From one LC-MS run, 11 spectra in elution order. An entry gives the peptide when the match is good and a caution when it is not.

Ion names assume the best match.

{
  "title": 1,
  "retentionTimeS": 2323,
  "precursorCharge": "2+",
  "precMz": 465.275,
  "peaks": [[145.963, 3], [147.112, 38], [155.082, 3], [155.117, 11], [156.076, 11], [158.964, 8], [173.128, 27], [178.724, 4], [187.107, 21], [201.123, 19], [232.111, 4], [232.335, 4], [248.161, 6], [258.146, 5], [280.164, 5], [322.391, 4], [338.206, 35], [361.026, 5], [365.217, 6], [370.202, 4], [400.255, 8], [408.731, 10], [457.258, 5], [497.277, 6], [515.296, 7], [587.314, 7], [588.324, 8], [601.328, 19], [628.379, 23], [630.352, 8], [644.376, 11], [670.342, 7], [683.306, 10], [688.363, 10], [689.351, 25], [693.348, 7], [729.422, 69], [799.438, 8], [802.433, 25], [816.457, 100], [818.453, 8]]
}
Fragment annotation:
y(1) 147.112
y(4) 515.296
y(4)^2 258.146
y(5) 628.379
y(6) 729.422
y(6)^2 365.217
y(7) 816.457
y(7)^2 408.731
b(2) 201.123
y(4)-H2O 497.277
y(7)-NH3 799.438
a(2) 173.128
Putative IDs: {"LSTIRPDK": 0.85}
PTMs: none | Calculated monoisotopic mass: 928.5342 Da | Bond coverage: 5 of 7

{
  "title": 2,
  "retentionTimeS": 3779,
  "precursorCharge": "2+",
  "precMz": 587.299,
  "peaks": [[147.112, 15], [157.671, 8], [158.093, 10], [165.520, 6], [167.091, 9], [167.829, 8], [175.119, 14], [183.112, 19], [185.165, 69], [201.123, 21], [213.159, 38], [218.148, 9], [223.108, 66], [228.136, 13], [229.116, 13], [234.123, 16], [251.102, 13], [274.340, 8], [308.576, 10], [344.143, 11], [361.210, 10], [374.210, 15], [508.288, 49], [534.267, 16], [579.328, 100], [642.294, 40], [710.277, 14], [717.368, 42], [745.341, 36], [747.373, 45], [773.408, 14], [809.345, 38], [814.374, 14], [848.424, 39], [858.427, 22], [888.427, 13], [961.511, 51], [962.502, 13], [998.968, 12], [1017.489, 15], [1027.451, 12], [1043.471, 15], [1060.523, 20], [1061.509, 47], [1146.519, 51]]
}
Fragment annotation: no ion series assigned
Putative IDs: unassigned
Several fragments fit a peptide of similar m/z: NFSMHEEDGHAFVSR [z=3] - y(1) 175.119, y(4) 508.288, y(5) 579.328, y(7) 773.408, y(8) 888.427, y(10) 1146.519

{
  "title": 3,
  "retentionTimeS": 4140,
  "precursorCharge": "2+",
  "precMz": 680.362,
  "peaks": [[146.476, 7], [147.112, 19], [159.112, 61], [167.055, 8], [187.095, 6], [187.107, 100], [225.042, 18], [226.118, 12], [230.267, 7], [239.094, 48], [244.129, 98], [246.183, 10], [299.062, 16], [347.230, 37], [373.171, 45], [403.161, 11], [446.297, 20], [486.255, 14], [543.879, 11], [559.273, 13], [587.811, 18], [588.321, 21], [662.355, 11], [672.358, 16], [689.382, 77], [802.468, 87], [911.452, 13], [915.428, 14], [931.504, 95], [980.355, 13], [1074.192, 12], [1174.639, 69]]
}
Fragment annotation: no ion series assigned
Putative IDs: unknown

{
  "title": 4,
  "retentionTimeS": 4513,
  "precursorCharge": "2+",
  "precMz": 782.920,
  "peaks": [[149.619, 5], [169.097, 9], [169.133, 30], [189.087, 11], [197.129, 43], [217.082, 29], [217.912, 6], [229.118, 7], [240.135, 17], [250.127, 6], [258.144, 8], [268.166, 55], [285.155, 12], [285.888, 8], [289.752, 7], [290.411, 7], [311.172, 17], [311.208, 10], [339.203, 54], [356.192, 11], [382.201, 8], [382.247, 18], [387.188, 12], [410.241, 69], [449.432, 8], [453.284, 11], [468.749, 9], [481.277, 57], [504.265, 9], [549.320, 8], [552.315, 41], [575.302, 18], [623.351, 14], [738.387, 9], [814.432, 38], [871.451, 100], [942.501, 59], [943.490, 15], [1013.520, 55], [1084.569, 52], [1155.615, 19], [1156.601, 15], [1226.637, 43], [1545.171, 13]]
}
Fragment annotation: no ion series assigned
Putative IDs: unknown

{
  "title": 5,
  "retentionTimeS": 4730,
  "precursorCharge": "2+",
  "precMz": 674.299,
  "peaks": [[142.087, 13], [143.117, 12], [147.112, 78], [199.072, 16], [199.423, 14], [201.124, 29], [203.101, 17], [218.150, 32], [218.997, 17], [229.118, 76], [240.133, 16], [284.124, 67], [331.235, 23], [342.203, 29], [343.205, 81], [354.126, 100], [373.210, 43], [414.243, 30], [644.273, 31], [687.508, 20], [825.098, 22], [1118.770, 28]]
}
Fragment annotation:
y(1) 147.112
y(2) 218.150
b(2) 229.118
a(2) 201.124
Putative IDs: {"EVNDM[+15.9949]M[+15.9949]KSYAK": 0.40}

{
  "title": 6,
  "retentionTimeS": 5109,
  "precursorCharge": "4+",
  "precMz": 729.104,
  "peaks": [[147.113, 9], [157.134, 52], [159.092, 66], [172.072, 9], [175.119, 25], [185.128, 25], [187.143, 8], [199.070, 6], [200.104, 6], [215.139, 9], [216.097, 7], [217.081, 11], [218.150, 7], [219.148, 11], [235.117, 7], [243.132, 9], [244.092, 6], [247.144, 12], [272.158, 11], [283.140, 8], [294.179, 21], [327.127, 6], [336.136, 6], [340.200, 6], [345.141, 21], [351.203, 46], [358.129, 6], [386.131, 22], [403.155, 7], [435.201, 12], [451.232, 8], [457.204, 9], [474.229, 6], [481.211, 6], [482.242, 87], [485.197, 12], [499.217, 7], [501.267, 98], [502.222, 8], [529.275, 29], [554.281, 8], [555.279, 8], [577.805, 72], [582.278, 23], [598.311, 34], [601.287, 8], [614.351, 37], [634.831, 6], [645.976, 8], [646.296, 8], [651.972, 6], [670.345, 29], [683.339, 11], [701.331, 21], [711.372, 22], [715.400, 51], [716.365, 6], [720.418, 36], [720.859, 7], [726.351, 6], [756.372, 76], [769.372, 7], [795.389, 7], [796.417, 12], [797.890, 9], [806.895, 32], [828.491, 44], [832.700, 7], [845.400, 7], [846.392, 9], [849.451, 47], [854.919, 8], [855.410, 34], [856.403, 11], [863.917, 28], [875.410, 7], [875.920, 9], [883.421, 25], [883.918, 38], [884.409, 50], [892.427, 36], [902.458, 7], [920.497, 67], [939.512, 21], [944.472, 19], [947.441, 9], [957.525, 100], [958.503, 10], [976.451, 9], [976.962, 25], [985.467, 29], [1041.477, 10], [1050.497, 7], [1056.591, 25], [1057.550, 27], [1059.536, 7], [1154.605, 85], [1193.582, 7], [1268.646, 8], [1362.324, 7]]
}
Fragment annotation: no ion series assigned
Putative IDs: unidentified
Several fragments fit a peptide of similar m/z: SGSGNVELTLPADAK [z=2] - y(1) 147.113, y(2) 218.150, b(5) 403.155, y(5) 501.267, b(6) 502.222, y(6) 614.351, y(7) 715.400, b(9) 845.400, y(9) 957.525, y(10) 1056.591

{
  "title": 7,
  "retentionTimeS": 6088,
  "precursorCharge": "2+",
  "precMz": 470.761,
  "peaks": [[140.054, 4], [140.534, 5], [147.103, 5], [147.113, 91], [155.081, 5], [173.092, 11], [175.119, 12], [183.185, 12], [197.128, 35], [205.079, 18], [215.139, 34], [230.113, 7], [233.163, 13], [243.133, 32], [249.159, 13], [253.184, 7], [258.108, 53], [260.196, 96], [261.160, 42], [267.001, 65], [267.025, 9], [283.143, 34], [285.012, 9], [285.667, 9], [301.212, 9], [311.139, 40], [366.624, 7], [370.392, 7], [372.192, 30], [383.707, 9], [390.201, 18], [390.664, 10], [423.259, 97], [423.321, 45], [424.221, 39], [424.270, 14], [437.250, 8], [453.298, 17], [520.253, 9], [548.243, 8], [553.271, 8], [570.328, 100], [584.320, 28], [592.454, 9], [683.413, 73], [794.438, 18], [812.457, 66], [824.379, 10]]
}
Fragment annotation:
y(1) 147.113
y(2) 260.196
y(3) 423.259
y(4) 570.328
y(4)^2 285.667
y(5) 683.413
y(6) 812.457
b(3) 258.108
y(6)-H2O 794.438
a(3) 230.113
EL-CO internal 215.139
LF-CO internal 233.163
EL internal 243.133
LF internal 261.160
FY-CO internal 283.143
FY internal 311.139
ELF-H2O internal 372.192
ELF internal 390.201
LFY internal 424.221
Putative IDs: {"GAELFYLK": 0.95}
PTMs: none | Calculated monoisotopic mass: 939.5066 Da | Bond coverage: 6 of 7 | Species: Bdellovibrio bacteriovorus

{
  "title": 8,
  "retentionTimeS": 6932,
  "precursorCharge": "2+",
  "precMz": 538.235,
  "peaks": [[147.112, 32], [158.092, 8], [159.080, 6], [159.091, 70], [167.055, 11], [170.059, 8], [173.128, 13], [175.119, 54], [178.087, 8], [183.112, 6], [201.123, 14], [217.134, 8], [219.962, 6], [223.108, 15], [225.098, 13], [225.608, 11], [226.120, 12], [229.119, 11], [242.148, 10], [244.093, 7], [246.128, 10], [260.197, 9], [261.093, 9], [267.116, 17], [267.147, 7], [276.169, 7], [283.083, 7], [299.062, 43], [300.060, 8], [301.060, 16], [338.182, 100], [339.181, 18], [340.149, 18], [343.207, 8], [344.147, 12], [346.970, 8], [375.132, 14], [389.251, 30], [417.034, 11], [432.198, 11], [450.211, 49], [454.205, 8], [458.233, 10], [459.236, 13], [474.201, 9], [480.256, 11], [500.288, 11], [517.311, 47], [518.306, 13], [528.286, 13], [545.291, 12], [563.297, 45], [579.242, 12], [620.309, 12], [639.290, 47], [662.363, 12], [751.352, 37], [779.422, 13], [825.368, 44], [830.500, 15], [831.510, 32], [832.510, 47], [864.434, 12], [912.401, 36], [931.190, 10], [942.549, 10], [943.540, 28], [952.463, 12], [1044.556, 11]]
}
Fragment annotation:
y(1) 175.119
y(2) 338.182
y(4) 639.290
y(5) 825.368
y(6) 912.401
y(1)-NH3 158.092
a(2) 223.108
imm W 159.091
Putative IDs: {"YSWWDYR": 0.85}
PTMs: none | Calculated monoisotopic mass: 1074.4559 Da | Bond coverage: 5 of 6 | Species: Bdellovibrio bacteriovorus

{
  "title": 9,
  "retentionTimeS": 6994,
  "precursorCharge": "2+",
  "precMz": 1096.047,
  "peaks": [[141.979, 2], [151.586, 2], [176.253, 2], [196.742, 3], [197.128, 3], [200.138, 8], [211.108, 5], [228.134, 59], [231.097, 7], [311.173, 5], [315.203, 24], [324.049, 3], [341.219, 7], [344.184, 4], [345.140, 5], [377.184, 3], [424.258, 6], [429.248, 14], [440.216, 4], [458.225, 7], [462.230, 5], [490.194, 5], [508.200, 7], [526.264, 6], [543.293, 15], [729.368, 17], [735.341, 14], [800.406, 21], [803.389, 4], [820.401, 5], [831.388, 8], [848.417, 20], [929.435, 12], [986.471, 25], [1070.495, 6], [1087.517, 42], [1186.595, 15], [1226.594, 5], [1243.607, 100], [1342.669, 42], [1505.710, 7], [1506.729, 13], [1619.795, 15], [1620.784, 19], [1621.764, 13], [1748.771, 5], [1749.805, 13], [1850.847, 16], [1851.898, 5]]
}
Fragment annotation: no ion series assigned
Putative IDs: unassigned

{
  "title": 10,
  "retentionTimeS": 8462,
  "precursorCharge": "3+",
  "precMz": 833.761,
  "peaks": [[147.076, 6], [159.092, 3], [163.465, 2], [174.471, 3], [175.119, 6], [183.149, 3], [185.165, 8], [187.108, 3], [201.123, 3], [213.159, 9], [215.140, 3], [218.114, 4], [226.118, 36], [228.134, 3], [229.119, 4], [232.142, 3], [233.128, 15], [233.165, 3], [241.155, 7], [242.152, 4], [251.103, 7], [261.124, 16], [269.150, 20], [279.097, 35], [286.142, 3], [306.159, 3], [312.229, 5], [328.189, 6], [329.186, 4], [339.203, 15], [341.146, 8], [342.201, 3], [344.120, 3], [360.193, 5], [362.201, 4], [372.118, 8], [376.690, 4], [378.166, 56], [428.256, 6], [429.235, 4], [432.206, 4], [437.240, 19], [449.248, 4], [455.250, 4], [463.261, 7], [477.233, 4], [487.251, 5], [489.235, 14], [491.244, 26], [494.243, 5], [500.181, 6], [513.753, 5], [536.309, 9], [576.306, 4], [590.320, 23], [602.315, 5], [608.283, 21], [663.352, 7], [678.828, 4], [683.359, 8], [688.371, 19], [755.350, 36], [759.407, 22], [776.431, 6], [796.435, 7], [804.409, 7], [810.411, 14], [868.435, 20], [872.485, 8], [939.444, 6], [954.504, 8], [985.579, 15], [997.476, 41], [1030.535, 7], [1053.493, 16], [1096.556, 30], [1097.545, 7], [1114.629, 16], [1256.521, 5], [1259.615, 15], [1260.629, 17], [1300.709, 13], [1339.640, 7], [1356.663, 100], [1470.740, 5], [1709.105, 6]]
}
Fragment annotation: no ion series assigned
Putative IDs: no confident match

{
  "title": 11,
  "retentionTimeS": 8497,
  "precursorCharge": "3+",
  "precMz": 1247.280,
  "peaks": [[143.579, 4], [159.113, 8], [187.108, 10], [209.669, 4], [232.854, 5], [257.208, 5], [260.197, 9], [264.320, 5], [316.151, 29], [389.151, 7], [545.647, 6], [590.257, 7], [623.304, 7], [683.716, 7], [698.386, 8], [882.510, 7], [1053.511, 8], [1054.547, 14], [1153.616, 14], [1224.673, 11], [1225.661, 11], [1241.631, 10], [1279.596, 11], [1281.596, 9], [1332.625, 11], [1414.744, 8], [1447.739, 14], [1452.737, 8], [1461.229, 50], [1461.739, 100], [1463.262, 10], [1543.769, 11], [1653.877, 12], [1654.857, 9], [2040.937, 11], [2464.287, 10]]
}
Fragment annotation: no ion series assigned
Putative IDs: none found

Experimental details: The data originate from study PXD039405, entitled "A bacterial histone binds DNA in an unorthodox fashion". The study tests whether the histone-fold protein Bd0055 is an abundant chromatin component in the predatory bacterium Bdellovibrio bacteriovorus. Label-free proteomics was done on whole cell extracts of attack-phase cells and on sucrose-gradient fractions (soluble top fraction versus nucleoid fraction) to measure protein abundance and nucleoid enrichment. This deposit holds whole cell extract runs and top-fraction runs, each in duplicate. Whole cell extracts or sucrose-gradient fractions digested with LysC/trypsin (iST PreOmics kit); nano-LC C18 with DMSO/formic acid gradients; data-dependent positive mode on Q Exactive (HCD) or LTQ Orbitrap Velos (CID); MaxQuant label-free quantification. The proteins were cleaved with trypsin. Fragmentation: HCD.